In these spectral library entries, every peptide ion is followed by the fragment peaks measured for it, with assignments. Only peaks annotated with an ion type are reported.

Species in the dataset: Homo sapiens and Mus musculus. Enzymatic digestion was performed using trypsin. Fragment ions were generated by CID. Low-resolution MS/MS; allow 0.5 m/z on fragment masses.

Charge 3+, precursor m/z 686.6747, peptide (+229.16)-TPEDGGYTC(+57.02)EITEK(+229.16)
[331.1 6] "b1"
[376.1 47] "y1"
[377.0 13] "y1 M+1"
[487.1 3] "y2-H2O"
[505.0 31] "y2 or y6^2"
[525.8 5] "b8^2"
[588.1 8] "y3-H2O"
[596.7 3] "b9-H2O^2"
[606.2 38] "y3"
[661.1 4] "b10-H2O^2"
[670.6 29] "b10^2"
[680.8 9] "precursor-H2O^3"
[719.3 9] "y4"
[720.4 5] "y4 M+1"
[727.3 100] "b11^2"
[768.7 19] "b12-H2O^2 or b12-NH3^2"
[777.8 66] "b12^2"
[833.4 93] "b13-H2O^2 or b13-NH3^2"
[842.2 23] "b13^2"
[848.4 3] "y5"
[949.3 7] "b7"
[1050.3 4] "b8"
P(correct): 0.99

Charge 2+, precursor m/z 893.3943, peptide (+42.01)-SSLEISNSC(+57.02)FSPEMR
[459.1 14] "b4"
[532.1 100] "y4"
[619.1 59] "y5"
[766.2 14] "y6"
[926.3 16] "y7"
[1167.2 29] "b10"
[1214.3 22] "y10"
[1236.3 14] "b11-H2O"
[1254.2 59] "b11"
[1255.3 29] "b11 M+1"
P(correct): 0.99